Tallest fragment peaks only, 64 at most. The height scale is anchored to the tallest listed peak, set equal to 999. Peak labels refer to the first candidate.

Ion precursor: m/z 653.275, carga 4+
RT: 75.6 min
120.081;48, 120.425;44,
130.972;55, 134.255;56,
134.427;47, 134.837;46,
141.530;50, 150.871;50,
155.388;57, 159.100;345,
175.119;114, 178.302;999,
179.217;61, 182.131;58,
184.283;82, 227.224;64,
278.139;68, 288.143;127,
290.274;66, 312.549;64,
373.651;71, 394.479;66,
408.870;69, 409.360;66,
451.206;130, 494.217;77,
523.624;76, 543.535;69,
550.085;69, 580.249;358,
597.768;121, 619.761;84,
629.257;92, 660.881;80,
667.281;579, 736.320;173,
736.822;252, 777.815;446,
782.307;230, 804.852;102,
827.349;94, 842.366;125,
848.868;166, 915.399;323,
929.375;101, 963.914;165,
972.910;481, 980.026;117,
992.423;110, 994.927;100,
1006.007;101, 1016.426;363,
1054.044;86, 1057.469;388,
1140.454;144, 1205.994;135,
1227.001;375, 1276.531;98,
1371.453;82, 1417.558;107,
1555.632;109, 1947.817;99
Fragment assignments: {"y1": 175.119, "z1": 159.100, "z2": 288.143, "z3": 451.206, "z4": 580.249, "z5": 667.281, "z6": 782.307, "z7": 929.375, "z8": 1057.469, "z9++": 597.768, "z11++": 736.320, "z12++": 804.852, "c5": 629.257, "c10": 1140.454, "c12": 1417.558, "c13++": 777.815, "c15++": 915.399, "c16++": 972.910, "c17++": 1016.426, "c20++": 1227.001, "z11++ 13C": 736.822}
Proposed peptide: DDSFFGETSHNYHKFDSEYER 99%
Modified residues: none
Formula: C115H152N30O41
Calculated monoisotopic mass: 2609.0731 Da
Matched intensity: 56%
Cleavages seen: 12 of 20
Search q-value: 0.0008
Taxon: Homo sapiens
Order taken from the database: D1-F5, G6-S9, N11-Y12

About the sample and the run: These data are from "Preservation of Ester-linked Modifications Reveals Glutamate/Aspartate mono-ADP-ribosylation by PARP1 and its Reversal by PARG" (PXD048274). Biological source: Homo sapiens. Digestion protease: trypsin. Spectra from Orbitrap Fusion Lumos, fragmentation method ETD.